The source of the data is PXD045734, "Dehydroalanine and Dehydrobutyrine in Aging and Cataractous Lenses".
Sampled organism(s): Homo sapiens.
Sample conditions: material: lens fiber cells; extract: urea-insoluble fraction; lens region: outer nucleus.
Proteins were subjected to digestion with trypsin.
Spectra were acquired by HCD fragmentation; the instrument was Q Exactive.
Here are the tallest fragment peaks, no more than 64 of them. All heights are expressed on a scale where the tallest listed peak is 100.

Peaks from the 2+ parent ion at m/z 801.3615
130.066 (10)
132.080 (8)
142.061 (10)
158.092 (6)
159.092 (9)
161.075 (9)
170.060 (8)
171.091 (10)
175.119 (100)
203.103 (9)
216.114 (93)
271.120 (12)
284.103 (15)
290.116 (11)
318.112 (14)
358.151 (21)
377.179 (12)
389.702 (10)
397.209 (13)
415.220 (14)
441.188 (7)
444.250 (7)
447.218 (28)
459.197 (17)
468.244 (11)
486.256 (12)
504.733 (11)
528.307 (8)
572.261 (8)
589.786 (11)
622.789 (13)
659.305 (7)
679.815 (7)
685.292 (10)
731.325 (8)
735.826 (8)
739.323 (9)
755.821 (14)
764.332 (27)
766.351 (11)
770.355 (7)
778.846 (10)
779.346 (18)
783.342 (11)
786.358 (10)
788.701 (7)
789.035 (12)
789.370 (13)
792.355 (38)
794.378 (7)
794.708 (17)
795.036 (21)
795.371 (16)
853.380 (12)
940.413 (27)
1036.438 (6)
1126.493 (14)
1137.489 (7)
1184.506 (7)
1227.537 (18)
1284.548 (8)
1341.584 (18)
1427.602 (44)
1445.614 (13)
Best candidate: (+57.02)-WNTWSSSYRSDR
Probability: 0.40
Fragment assignments: y1 (175.119); a1 (216.114); b11 (1427.602); prec-18(2+) (792.355); y8-17 (940.413); b2 (358.151); y11-17 (1341.584); y10-17 (1227.537); b3 (459.197); y9-17 (1126.493); y10(2+) (622.789); y3 (377.179); y7-17 (853.380); y6-17 (766.351); imm. W (159.092); y9(2+) (572.261); y11(2+) (679.815); b3-18 (441.188); y1-17 (158.092)